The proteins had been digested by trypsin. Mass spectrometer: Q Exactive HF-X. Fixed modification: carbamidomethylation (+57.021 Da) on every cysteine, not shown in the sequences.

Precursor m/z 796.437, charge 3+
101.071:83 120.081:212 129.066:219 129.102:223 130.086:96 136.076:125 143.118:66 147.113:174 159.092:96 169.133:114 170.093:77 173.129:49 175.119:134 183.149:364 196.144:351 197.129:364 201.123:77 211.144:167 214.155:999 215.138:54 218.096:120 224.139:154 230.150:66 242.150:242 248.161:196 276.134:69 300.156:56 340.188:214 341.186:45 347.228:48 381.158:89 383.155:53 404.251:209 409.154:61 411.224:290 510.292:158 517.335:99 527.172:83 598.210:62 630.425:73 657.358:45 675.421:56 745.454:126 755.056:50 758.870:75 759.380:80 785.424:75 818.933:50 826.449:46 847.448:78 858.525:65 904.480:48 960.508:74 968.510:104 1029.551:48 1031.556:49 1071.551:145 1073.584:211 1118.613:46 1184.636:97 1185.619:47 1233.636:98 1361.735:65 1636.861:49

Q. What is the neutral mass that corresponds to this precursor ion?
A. That works out to 2386.289 Da: (m/z − 1.00728) × 3.

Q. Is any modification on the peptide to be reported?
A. No reportable modification.

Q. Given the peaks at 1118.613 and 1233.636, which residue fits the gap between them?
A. Subtraction gives 115.023, which matches the residue mass of aspartate (D) (115.027).

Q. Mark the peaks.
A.
101.071 a1
120.081 immonium F
129.102 y1-H2O
130.086 y1-NH3
147.113 y1
173.129 int VT-CO
183.149 int IP-CO
201.123 int VT
211.144 int IP
214.155 a2
224.139 b2-H2O
230.150 y2-H2O
242.150 b2
248.161 y2
276.134 int FQ
300.156 int EAV
340.188 int PIE
347.228 y3
404.251 y4
411.224 int PIEA
510.292 int PIEAV
517.335 y5
630.425 y6
657.358 int PIEAVF
818.933 y14++
858.525 y8
968.510 y17++
1073.584 y19++
1118.613 y10
1233.636 y11
1361.735 y12
1636.861 y14

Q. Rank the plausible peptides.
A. QIPIEAVFQKDEMIDIIGVTK, firm

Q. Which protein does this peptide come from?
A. Large ribosomal subunit protein uL3z (ARP1, P17094), residues 205 to 225; it is shared, with other genes numbering 3.